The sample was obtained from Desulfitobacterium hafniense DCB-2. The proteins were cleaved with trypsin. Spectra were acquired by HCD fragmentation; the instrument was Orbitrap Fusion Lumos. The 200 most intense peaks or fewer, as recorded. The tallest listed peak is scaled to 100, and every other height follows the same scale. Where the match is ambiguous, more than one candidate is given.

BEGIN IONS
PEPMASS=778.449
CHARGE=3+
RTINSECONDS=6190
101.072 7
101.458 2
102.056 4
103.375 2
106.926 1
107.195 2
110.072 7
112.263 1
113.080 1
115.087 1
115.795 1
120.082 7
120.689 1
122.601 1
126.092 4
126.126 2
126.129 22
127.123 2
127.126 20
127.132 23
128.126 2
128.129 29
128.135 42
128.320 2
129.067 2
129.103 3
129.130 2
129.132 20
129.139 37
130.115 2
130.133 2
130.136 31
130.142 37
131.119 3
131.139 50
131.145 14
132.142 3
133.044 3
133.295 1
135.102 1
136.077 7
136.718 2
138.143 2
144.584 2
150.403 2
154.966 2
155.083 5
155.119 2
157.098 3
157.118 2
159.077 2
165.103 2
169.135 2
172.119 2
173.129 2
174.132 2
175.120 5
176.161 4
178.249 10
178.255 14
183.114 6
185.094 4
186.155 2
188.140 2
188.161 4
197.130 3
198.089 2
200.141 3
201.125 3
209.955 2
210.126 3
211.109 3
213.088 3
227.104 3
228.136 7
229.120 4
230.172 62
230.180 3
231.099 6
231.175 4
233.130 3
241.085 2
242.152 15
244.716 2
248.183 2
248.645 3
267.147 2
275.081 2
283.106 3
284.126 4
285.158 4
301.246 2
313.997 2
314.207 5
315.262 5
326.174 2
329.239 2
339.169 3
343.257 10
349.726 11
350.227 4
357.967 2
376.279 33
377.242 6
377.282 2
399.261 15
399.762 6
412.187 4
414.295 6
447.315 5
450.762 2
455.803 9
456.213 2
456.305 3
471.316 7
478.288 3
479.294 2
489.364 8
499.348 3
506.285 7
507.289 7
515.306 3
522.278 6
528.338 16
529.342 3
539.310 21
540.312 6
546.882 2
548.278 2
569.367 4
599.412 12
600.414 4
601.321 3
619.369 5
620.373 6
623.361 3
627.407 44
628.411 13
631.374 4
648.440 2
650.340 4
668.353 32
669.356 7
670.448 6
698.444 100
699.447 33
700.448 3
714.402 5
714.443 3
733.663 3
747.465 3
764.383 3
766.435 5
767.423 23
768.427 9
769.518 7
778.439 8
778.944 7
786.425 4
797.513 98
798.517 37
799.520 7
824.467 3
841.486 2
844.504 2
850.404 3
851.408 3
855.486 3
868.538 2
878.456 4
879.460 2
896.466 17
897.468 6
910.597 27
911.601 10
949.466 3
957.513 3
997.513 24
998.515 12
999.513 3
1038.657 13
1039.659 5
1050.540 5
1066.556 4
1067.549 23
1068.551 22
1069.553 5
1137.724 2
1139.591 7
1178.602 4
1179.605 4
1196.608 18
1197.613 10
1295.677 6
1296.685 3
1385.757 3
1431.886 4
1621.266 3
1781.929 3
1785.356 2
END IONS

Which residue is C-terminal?
Lysine [K].

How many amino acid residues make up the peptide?
19 residues in total.

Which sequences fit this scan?
* [TMT6plex]-LAGGVAVIQVGAATEVEM[Dioxidation]K[TMT6plex] (prob. 0.90)

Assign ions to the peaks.
b6 at 698.444; b7 at 797.513; intact tag at 230.172; tag reporter at 131.139; b5 at 627.407; tag reporter at 128.135; b7 iso1 at 798.517; tag reporter at 129.139; tag reporter at 130.142; b6 iso1 at 699.447; y1 at 376.279; y3 at 668.353; tag reporter at 130.136; tag reporter at 128.129; b8 at 910.597; y6 at 997.513; y4 at 767.423; tag reporter at 127.132; tag reporter at 126.129; y2 at 539.310; tag reporter at 127.126; tag reporter at 129.132; y9 at 1196.608; y5 at 896.466; b4 at 528.338; internal IQ at 242.152; tag reporter at 131.145; b5 iso1 at 628.411; b9 at 1038.657; y6 iso1 at 998.515; a5 at 599.412; b8 iso1 at 911.601; b1 at 343.257; y9 iso1 at 1197.613; y4 iso1 at 768.427; y8 at 1139.591; a7 at 769.518; internal QV at 228.136; y3 iso1 at 669.356; b7 iso2 at 799.520; Imm-Q at 101.072; b3 at 471.316; b2 at 414.295; y2 iso1 at 540.312; internal TE at 231.099; y2-NH3 at 522.278; a6 at 670.448; y5 iso1 at 897.468; y10 at 1295.677; b9 iso1 at 1039.659; y7-H2O at 1050.540; a1 at 315.262; y5-H2O at 878.456; y9-H2O at 1178.602; internal QVG at 285.158; Imm-E at 102.056; y9-H2O iso1 at 1179.605; internal EV at 229.120; y3-H2O at 650.340; intact tag iso1 at 231.175; a5 iso1 at 600.414; internal EV-CO at 201.125; internal QV-CO at 200.141; b6 iso2 at 700.448; y6 iso2 at 999.513; b4 iso1 at 529.342; internal GV-CO at 129.103; tag reporter iso1 at 132.142; y10 iso1 at 1296.685; internal TE-H2O at 213.088; internal EV-H2O at 211.109; internal GV at 157.098; tag reporter at 130.133; y1 iso1 at 377.282; y5-H2O iso1 at 879.460; b10 at 1137.724; internal AG at 129.067; tag reporter at 128.126; tag reporter at 129.130; tag reporter at 127.123; tag reporter at 126.126